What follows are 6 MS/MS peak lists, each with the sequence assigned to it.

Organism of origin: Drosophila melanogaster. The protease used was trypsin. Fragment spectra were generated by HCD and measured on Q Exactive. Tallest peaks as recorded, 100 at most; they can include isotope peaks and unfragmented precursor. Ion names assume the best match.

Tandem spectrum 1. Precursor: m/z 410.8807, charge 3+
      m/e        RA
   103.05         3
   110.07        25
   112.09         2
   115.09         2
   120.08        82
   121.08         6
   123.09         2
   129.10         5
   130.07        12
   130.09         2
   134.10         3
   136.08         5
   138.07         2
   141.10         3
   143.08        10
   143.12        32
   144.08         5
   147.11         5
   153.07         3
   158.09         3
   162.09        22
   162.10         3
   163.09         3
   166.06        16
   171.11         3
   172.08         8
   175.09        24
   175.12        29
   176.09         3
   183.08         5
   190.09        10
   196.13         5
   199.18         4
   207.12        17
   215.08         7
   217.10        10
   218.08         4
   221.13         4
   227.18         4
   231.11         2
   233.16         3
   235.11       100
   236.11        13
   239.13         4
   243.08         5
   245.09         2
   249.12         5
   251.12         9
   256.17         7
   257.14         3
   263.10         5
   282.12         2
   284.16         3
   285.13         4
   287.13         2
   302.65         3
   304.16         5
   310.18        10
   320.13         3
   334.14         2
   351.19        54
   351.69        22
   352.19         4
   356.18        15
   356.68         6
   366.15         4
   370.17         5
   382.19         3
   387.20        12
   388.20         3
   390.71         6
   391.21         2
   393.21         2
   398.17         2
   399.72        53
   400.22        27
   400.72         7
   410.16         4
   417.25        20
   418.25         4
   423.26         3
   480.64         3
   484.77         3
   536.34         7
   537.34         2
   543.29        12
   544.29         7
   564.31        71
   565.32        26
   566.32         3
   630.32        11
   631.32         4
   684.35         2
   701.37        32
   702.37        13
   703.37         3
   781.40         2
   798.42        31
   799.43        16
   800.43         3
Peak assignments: y1 +R (175.12); y2 +E (304.16); y3 +L (417.25); y4 +F (564.31); y5 +H (701.37); y5²⁺ (351.19); y6 +P (798.42); y6²⁺ (399.72); y8²⁺ +GL (484.77); b2 +DF (263.10); b3 +G (320.13); y1-NH3 (158.09); y2-NH3 (287.13); y5-NH3 (684.35); y6-NH3 (781.40); y6-H2O²⁺ (390.71); b2-H2O (245.09); a2 (235.11); int GL-CO (143.12); int GL (171.11); int PHF (382.19); imm H (110.07); imm R-NH3 (112.09); imm F (120.08); imm F+i (121.08); a2+i (236.11); y5²⁺+i (351.69); y5²⁺+2i (352.19); y6-H2O²⁺+i (391.21); y6²⁺+i (400.22); y6²⁺+2i (400.72); y3+i (418.25); y4+i (565.32); y4+2i (566.32); y5+i (702.37); y5+2i (703.37); y6+i (799.43); y6+2i (800.43)
First choice: DFGLPHFLER
Probability: 99%
Mods: none

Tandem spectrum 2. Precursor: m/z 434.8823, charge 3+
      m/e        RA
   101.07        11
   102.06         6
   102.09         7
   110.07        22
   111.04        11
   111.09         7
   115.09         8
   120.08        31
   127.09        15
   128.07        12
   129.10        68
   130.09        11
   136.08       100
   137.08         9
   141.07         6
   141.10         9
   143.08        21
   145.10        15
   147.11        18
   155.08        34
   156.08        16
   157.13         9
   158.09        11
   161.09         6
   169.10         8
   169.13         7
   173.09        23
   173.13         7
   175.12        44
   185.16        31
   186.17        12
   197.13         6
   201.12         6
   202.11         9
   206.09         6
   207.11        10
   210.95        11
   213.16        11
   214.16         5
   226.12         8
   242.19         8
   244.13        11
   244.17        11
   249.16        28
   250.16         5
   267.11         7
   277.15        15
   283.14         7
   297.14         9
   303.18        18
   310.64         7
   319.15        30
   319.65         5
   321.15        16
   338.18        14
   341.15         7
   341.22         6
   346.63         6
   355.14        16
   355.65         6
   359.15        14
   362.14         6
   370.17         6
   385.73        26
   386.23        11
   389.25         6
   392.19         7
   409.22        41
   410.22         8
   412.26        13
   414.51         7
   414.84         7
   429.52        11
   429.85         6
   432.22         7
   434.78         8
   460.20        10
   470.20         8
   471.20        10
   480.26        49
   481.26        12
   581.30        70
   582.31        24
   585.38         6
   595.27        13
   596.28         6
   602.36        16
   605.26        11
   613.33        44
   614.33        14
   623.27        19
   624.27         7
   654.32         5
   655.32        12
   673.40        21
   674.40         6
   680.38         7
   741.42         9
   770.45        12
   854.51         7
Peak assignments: y1 +R (175.12); y2 +Y (338.18); y3 +A (409.22); y4 +A (480.26); y5 +T (581.30); y6 +V (680.38); b2 +DK (244.13); b3 +D (359.15); b4 +T (460.20); b5 +Y (623.27); y1-NH3 (158.09); y2-NH3 (321.15); y3-NH3 (392.19); b2-H2O (226.12); b3-H2O (341.15); b5-H2O (605.26); a5 (595.27); imm Y (136.08); imm Y+i (137.08); y3+i (410.22); y4+i (481.26); y5+i (582.31); b5+i (624.27)
First choice: DKDTYVTAAYR
Probability: 98%
Mods: none

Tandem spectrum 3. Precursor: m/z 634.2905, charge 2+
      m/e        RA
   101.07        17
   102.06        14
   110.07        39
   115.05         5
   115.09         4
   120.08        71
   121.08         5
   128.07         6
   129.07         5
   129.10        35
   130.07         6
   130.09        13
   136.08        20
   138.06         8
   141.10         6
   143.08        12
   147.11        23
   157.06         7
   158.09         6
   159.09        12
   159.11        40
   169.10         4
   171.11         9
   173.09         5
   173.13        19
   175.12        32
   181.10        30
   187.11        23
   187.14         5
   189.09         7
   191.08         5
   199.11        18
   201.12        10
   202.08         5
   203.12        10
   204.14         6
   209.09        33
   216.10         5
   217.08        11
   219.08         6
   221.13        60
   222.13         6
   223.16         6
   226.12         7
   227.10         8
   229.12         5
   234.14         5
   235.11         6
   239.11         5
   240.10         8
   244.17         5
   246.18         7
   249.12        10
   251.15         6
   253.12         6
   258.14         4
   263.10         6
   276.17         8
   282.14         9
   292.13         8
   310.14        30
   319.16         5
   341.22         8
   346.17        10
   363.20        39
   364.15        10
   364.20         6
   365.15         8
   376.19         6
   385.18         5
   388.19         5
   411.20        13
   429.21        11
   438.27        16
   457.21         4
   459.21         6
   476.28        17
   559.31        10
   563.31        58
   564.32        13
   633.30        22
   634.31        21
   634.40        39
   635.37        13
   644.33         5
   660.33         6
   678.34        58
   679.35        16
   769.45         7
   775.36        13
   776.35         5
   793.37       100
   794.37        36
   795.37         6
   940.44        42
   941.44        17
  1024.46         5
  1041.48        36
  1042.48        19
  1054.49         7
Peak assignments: y1 +R (175.12); y2 +T (276.17); y3 +S (363.20); y4 +I (476.28); y5 +S (563.31); y6 +D (678.34); y7 +D (793.37); y8 +F (940.44); y9 +T (1041.48); b2 +EP (227.10); y1-NH3 (158.09); y3-NH3 (346.17); y6-H2O (660.33); y7-H2O (775.36); y7-H2O²⁺ (388.19); y9-NH3 (1024.46); b2-H2O (209.09); b3-H2O (310.14); b4-H2O (457.21); a1 (102.06); a2 (199.11); int SI-CO (173.13); int ST (189.09); int SI (201.12); int TF-CO (221.13); int FD-CO (235.11); int TF (249.12); int FD (263.10); int TFD (364.15); imm F (120.08); imm F+i (121.08); int TF-CO+i (222.13); y3+i (364.20); y5+i (564.32); y6+i (679.35); y7+i (794.37); y7+2i (795.37); y8+i (941.44); y9+i (1042.48)
First choice: EPTFDDSISTR
Probability: 90%
Mods: none

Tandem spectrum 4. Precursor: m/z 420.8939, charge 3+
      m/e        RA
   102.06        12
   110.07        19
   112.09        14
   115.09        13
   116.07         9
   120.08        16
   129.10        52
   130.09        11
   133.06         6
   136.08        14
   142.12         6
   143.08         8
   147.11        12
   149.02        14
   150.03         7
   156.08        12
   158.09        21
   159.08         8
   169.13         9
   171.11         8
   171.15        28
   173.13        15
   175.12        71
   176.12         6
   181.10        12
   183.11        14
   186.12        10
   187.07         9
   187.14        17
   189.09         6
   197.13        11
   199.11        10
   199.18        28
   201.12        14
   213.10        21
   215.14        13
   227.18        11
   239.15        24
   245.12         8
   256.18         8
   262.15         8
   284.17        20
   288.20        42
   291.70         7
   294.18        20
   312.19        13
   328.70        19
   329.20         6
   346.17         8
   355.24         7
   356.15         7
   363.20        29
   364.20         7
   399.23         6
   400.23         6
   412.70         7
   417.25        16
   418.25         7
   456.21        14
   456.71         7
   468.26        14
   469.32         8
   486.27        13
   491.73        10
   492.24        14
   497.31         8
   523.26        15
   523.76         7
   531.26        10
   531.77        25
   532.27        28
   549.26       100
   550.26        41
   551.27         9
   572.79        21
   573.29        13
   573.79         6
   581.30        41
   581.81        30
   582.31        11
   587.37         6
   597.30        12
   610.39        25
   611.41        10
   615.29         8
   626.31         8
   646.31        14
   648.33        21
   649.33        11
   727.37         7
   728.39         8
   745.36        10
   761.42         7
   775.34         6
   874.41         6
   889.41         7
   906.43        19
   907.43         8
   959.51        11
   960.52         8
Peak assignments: y1 +R (175.12); y2 +L (288.20); y3 +E (417.25); y4 +D (532.27); y7 +PYN (906.43); y8²⁺ +R (531.77); y9²⁺ +V (581.30); b3 +VVR (355.24); y1-NH3 (158.09); y3-H2O (399.23); y7-NH3 (889.41); y8-NH3²⁺ (523.26); y9-NH3²⁺ (572.79); a2 (171.15); imm E (102.06); imm R-NH3 (112.09); imm Y (136.08); y1+i (176.12); y3+i (418.25); y8-NH3²⁺+i (523.76); y9-NH3²⁺+i (573.29); y9-NH3²⁺+2i (573.79); y9²⁺+i (581.81); y9²⁺+2i (582.31); y7+i (907.43)
First choice: VVRPYNDELR
Probability: 99%
Mods: none

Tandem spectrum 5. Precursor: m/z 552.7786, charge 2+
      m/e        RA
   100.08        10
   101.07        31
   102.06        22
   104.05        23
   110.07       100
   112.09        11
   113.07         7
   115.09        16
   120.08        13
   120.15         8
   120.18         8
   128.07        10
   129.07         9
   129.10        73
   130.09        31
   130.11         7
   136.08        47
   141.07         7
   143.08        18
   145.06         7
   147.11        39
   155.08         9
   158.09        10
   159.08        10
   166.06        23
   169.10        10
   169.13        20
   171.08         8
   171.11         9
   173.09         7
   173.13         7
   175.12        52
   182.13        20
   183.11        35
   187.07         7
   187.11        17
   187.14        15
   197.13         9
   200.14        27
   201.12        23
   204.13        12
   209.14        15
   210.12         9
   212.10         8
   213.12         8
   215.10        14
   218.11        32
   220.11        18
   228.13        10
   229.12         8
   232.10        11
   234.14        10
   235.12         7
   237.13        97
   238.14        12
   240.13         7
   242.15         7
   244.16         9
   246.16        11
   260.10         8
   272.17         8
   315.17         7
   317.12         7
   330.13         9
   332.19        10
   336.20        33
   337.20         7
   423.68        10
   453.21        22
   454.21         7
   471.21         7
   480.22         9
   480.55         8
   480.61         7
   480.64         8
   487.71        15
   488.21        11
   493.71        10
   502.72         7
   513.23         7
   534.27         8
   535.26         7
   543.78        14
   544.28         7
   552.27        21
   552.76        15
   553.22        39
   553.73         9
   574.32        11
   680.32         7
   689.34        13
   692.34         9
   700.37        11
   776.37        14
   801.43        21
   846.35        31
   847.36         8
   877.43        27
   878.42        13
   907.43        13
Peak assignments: y1 +K (147.11); y2 +G (204.13); y3 +Q (332.19); y5 +LE (574.32); y6 +D (689.34); y7 +S (776.37); y8 +T (877.43); b2 +QV (228.13); y1-H2O (129.10); y1-NH3 (130.09); y2-NH3 (187.11); y3-NH3 (315.17); b2-H2O (210.12); b5-H2O (513.23); a1 (101.07); a2 (200.14); precursor-H2O²⁺ (543.78); imm E (102.06); y1-H2O+i (130.11); precursor-H2O²⁺+i (544.28)
First choice: QVTSDLEQGK
Probability: 99%
Mods: none

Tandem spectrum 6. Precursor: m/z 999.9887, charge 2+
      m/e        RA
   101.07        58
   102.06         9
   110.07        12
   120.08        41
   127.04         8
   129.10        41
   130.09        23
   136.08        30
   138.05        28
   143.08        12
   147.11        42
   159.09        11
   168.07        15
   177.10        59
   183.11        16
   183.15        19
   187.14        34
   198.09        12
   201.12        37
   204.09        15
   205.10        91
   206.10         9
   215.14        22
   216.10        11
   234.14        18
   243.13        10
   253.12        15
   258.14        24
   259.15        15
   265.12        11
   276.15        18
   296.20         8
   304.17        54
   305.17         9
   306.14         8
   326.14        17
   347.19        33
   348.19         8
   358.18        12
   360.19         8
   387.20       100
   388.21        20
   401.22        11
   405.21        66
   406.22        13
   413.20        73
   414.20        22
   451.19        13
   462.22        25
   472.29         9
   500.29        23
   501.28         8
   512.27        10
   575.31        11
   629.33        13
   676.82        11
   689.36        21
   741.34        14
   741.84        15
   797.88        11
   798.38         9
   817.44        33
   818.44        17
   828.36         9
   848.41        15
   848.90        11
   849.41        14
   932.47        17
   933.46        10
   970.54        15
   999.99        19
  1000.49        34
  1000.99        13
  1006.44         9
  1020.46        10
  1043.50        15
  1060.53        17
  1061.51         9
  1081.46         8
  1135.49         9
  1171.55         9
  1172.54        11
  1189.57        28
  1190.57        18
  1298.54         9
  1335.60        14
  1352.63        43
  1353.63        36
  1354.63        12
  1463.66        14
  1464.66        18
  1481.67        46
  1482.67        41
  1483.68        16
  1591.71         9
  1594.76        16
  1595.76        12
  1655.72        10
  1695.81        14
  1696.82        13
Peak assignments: y1 +K (147.11); y2 +E (276.15); y3 +A (347.19); y4 +D (462.22); y7 +KNL (817.44); y8 +D (932.47); y9 +Q (1060.53); y10 +E (1189.57); y11 +Y (1352.63); y11²⁺ (676.82); y12 +E (1481.67); y12²⁺ (741.34); y13 +I (1594.76); y13²⁺ (797.88); y14 +T (1695.81); y14²⁺ (848.41); b2 +GF (205.10); b3 +V (304.17); b4 +T (405.21); y1-H2O (129.10); y1-NH3 (130.09); y2-H2O (258.14); y9-NH3 (1043.50); y10-H2O (1171.55); y10-NH3 (1172.54); y11-NH3 (1335.60); y12-H2O (1463.66); b4-H2O (387.20); b5-H2O (500.29); b6-H2O (629.33); a2 (177.10); precursor²⁺ (999.99); int VT-H2O (183.11); int TI-CO (187.14); int VT (201.12); int TI (215.14); int IE (243.13); int FVT (348.19); imm Q (101.07); imm E (102.06); imm F (120.08); imm Y (136.08); b2+i (206.10); b3+i (305.17); b4-H2O+i (388.21); b4+i (406.22); y12²⁺+i (741.84); y13²⁺+i (798.38); y7+i (818.44); precursor²⁺+i (1000.49); precursor²⁺+2i (1000.99); y10+i (1190.57); y11+i (1353.63); y11+2i (1354.63); y12-H2O+i (1464.66); y12+i (1482.67); y12+2i (1483.68); y13+i (1595.76); y14+i (1696.82)
First choice: GFVTIEYEQDKNLDAEK
Probability: 99%
Mods: none